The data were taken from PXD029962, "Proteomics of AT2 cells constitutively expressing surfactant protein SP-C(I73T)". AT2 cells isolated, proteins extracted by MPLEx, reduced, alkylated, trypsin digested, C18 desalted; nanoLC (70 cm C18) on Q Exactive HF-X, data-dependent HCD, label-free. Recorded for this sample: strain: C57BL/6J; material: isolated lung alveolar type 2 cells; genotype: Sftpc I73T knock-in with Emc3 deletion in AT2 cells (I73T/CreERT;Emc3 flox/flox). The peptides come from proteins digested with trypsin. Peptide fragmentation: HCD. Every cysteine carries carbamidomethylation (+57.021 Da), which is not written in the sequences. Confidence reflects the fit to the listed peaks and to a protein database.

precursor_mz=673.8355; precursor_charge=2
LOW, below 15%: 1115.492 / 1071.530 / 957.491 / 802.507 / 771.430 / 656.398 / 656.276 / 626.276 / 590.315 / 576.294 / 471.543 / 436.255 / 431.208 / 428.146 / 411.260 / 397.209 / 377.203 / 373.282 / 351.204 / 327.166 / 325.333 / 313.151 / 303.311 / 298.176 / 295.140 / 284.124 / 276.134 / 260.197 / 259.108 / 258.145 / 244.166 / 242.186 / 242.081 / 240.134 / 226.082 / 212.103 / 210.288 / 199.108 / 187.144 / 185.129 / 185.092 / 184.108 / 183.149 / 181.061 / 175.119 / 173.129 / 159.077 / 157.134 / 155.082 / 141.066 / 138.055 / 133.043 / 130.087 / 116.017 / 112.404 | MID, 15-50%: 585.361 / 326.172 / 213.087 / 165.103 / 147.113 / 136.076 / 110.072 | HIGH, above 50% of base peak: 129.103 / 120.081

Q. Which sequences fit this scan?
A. FQNGEDAPDILK
How sure: very strong, 99%
Alternatives: none

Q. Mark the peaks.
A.
| m/z | ion |
|---|---|
| 120.081 | imm(F) |
| 129.103 | y1-H2O |
| 130.087 | y1-NH3 |
| 147.113 | y1 |
| 242.186 | y2-H2O |
| 259.108 | b2-NH3 |
| 260.197 | y2 |
| 276.134 | b2 |
| 284.124 | internal-DAP |
| 326.172 | internal-PDI |
| 373.282 | y3 |
| 397.209 | internal-APDI |
| 585.361 | y5 |
| 656.398 | y6 |
| 771.430 | y7 |
| 957.491 | y9 |
| 1071.530 | y10 |

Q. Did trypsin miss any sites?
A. No.

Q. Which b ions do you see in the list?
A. b2.